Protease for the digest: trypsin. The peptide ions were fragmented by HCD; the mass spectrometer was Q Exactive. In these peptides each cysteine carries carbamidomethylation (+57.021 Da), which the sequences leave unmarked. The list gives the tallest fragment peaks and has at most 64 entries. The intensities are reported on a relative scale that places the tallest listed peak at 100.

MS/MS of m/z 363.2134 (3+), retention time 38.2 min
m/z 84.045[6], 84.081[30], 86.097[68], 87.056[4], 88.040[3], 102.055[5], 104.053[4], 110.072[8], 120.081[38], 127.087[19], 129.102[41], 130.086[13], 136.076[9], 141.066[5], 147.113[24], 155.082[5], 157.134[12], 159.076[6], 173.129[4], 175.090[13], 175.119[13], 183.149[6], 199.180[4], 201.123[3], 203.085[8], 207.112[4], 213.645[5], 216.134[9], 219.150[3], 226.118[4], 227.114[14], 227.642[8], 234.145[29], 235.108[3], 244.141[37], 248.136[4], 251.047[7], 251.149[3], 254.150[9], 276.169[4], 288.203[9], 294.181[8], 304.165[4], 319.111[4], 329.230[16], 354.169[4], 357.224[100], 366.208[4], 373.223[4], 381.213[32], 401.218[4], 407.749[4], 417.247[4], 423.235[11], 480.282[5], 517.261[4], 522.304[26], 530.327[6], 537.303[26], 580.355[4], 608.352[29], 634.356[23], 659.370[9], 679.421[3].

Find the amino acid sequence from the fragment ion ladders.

The precursor, m/z 363.2134 with charge state 3+, has neutral mass 1086.618 Da.

y ladder as read from the C-terminus, with water plus a proton (19.018) as the base:
y1 147.113: +128.095 = K
y2 234.145: +87.032 = S
y3 381.213: +147.068 = F
y4 480.282: +99.069 = V
y5 537.303: +57.021 = G
y6 634.356: +97.053 = P
From the final y ion to the whole peptide (MH+): 453.27 = residues not identified by this step

With a proton (1.007) as the starting point, the b ladder from the N-terminus reads:
b2 244.141: +243.134 = a gap that could be D + K, or R + S
b3 357.224: +113.083 = L/I
b 608.352: +251.128 = residues not identified by this step

Across the two ladders, b 357.224 to the complement of y 634.356: 97.05 = P

From these steps alone: <243.134>LPPGVFSK. Leu and Ile weigh the same, so both are written L.

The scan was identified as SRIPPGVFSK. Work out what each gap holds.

SR weighs 243.133, for the gap of 243.134.
Peptide mass: 1086.619 Da (calculated).

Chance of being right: 99%
Annotation:
84.081: immonium K-NH3
86.097: immonium L/I
120.081: immonium F
127.087: internal-PG-CO
129.102: y1-H2O
130.086: y1-NH3
147.113: y1
155.082: internal-PG
207.112: internal-FS-CO
216.134: y2-H2O
227.114: b2-NH3
227.642: b4++
234.145: y2
235.108: internal-FS
244.141: b2
254.150: internal-PGV
276.169: b5++
304.165: internal-GVF
329.230: a3
357.224: b3
366.208: y7++
381.213: y3
401.218: internal-PGVF
480.282: y4
537.303: y5
580.355: a6
608.352: b6
634.356: y6